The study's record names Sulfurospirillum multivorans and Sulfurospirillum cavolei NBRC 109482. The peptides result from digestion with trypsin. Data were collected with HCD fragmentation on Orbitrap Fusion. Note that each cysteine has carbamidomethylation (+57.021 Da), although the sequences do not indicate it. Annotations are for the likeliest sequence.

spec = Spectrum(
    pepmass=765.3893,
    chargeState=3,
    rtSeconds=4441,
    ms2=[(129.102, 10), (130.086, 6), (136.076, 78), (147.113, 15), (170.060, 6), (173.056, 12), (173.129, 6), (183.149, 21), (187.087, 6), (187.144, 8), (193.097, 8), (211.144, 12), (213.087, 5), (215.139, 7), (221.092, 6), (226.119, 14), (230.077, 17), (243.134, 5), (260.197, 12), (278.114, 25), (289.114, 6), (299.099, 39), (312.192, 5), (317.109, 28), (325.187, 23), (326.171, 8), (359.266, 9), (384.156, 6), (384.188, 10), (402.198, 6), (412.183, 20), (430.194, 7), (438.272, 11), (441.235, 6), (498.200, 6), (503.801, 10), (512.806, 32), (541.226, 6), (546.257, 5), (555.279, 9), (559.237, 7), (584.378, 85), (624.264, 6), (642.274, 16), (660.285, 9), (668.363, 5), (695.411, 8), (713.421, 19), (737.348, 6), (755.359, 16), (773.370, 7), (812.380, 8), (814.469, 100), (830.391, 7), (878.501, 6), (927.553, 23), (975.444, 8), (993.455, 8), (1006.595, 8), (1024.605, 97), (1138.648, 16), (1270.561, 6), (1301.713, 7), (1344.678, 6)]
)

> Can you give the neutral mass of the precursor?
Taking the proton mass 1.00728 off the m/z and then multiplying by 3 gives 2293.146 Da.

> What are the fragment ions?
147.11 y1, 260.20 y2, 359.27 y3, 584.38 y5, 713.42 y6, 814.47 y7, 927.55 y8, 1024.61 y9, 512.81 y9²⁺, 1138.65 y10, 1301.71 y11, 173.06 b2, 230.08 b3, 317.11 b4, 430.19 b5, 559.24 b6, 660.29 b7, 773.37 b8, 830.39 b9, 993.46 b10, 1270.56 b12, 129.10 y1-H2O, 130.09 y1-NH3, 695.41 y6-H2O, 1006.60 y9-H2O, 503.80 y9-H2O²⁺, 299.10 b4-H2O, 412.18 b5-H2O, 541.23 b6-H2O, 642.27 b7-H2O, 755.36 b8-H2O, 812.38 b9-H2O, 975.44 b10-H2O, 289.11 a4, 402.20 a5, 183.15 PL-CO internal, 187.14 TI-CO internal, 193.10 GY-CO internal, 211.14 PL internal, 215.14 TI internal, 221.09 GY internal, 226.12 PQ internal, 243.13 IE internal, 278.11 YN internal, 312.19 PLT internal, 325.19 NPL internal, 384.16 GYY internal, 438.27 PQVI internal, 441.24 PLTE internal, 498.20 GYYN internal, 136.08 imm. Y

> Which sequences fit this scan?
DGGSIETIGYYNPLTEPQVIK
Chance of being right: 99%

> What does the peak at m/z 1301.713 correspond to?
The peak at m/z 1301.713 is the ion y11, which here means the last 11 residues (YNPLTEPQVIK), charge 1+.